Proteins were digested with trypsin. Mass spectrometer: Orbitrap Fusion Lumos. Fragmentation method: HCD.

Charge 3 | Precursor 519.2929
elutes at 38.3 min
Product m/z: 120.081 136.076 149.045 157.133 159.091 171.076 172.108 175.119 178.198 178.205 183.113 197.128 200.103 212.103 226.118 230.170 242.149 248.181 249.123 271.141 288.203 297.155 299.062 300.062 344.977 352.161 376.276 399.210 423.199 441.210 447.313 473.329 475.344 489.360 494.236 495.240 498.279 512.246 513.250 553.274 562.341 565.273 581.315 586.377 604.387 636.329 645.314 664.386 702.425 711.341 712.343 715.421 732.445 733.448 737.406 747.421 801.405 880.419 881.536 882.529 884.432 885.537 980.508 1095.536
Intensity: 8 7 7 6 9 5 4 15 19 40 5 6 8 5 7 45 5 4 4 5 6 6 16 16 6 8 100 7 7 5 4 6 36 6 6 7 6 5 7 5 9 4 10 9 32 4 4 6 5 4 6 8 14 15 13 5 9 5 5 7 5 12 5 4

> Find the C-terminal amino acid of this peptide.
K (lysine).

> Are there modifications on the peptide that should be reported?
Yes, it has a TMT 6/10/11-plex tag on K14.

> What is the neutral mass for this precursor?
1554.857 Da, obtained as 3 × (m/z − 1.00728).

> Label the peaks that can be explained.
y1 +K[TMT6plex]	376.276
y2 +V	475.344
y3 +E	604.387
y4 +Q	732.445
b6	441.210
b7 +A	512.246
b9 +AQ	711.341
y3-H2O	586.377
y4-NH3	715.421
b5-H2O	352.161
b6-H2O	423.199
b7-H2O	494.236
b8-H2O	565.273
GAA internal	200.103
GPG internal	212.103
PGA internal	226.118
AAQ internal	271.141
PGAA internal	297.155
tag ion	230.170

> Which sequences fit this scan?
ASGPGAAAQIQEVK[TMT6plex]
Confidence: high, 99%